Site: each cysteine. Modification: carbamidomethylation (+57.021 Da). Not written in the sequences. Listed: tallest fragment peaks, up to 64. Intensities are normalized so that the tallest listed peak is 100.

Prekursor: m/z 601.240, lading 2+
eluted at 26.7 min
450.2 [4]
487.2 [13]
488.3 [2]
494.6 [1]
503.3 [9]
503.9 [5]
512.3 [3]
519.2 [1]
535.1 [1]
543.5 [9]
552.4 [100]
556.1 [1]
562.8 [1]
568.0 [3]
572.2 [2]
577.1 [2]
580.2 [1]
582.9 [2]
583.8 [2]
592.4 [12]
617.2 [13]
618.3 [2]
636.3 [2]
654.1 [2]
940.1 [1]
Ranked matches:
1. (pyro)-QRS(ph)LS(ph)PQSR [fairly high, 90%]
PTMs: cyclisation to pyroglutamate on the N-terminus, phosphorylation on S3 and phosphorylation on S5
Monoisotopic mass: 1200.4690 Da
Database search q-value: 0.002
Species: Mus musculus
Observed mass: 1200.465 Da
Residues whose order the peaks leave open: Q1-L4, P6-R9
Matched peaks:
- y4+, 487.2
- y5+, 654.1
- y5-H3PO4+, 556.1
- b4-H3PO4+, 450.2
- b5-H3PO4+, 617.2
- parent-H3PO4++, 552.4
- parent-H2O++, 592.4
- y4+ 13C, 488.3
- b5-H3PO4+ 13C, 618.3

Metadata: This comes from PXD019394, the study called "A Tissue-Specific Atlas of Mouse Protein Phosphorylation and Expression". Sampled organism(s): Mus musculus. Sample conditions: run type: fraction series; material: testis; extract: phosphopeptides, SCX-IMAC enrichment; fraction: 2. Protease used: trypsin. The spectra come from LTQ Orbitrap, and fragmentation was by CID. Fragment masses are of low resolution, good to about 0.5 m/z.